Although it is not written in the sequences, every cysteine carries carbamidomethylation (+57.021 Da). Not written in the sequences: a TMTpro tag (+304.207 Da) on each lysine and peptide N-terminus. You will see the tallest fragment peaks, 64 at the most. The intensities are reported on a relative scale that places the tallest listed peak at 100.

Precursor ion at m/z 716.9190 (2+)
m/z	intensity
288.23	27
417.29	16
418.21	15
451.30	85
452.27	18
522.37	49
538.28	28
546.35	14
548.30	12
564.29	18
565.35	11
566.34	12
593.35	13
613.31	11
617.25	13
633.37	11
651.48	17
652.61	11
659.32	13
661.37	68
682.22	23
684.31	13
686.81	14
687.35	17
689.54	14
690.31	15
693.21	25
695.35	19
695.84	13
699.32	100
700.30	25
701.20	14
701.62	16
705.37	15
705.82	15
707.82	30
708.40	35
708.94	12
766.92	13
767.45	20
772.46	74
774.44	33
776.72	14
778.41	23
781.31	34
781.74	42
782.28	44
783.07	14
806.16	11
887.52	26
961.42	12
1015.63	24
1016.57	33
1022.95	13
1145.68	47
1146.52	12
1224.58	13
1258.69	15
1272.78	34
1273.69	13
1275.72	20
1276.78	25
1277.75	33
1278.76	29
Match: LQDLIEEIR
ID confidence: 0.99
Precursor mass error: -1.6 ppm; Cleavages seen: 6 of 8; Source protein: AP-1 complex subunit gamma-like 2 (AP1G2, O75843); Protein's organism: Homo sapiens; Measured neutral mass: 1431.823 Da
Annotation:
ion	m/z
y(2)	288.23
y(3)	417.29
y(5)	659.32
y(6)	772.46
y(8)	1015.63
b(3)	661.37
b(4)	774.44
b(6)	1016.57
b(7)	1145.68
b(8)	1258.69
a(3)	633.37
b(2) or y(4)	546.35
y(7) or b(5)	887.52
parent-H2O++	708.40
b(7) iso1	1146.52

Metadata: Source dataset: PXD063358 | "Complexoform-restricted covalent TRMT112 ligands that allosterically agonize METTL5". The specimen is from Homo sapiens. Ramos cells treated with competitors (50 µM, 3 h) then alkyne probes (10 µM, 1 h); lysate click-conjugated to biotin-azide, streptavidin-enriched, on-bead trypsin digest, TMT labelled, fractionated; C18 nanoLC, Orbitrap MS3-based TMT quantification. Recorded for this sample: strain: Ramos; material: cells; extract: streptavidin enrichment of probe-labelled proteins (protein-directed ABPP); method: TMT multiplex, MS3, Orbitrap; multiplexed conditions: DMSO or competitors FWG-1A, FWG-1B, FWG-2A, FWG-2B (50 µM, 3 h) followed by alkyne probes FWG-3A, FWG-3B, FWG-4A, FWG-4B (10 µM, 1 h); fraction: 06. The sample was digested using trypsin. Fragment ions were generated by CID. Fragment masses are of low resolution, good to about 0.5 m/z.